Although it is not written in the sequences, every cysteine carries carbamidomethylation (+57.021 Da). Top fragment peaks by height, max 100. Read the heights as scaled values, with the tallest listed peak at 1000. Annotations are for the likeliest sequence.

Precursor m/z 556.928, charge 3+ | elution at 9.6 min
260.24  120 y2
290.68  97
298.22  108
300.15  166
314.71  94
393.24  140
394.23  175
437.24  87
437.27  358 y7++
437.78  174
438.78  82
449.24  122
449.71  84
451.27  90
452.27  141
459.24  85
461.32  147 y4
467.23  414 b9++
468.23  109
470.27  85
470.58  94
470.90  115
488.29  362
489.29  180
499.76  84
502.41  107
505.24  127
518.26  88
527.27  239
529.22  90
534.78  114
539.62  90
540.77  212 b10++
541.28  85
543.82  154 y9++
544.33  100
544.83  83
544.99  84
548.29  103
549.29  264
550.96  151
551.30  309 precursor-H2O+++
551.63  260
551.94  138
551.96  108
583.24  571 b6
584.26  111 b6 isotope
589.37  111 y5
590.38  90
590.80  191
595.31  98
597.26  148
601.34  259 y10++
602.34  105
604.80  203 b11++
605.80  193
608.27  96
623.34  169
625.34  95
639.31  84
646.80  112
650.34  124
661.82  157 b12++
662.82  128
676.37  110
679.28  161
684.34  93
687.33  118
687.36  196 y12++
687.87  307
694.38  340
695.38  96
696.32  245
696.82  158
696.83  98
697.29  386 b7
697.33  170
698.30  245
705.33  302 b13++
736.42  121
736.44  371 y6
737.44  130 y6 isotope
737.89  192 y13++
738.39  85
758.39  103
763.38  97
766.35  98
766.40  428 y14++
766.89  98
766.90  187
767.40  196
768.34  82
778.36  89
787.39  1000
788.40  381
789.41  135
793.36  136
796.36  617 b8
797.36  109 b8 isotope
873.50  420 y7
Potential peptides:
  HGTGDDNVHFQNSLK (confidence 0.99)
Intensity explained: 35% | Backbone bonds with an ion: 12 of 14 | Source protein: Dipeptidyl aminopeptidase B (DAP2, P18962) | Taxon: Saccharomyces cerevisiae | Residues whose order the peaks leave open: G4-D5, L14-K15

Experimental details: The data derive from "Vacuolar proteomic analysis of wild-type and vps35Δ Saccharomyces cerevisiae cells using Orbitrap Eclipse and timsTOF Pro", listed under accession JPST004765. The material is from Saccharomyces cerevisiae. The sample: strain: BY4741; material: isolated vacuoles; genotype: vps35 deletion; time: stationary phase. Digestion of the proteins employed trypsin. Fragments were measured at unit resolution, so match them within 0.5 m/z.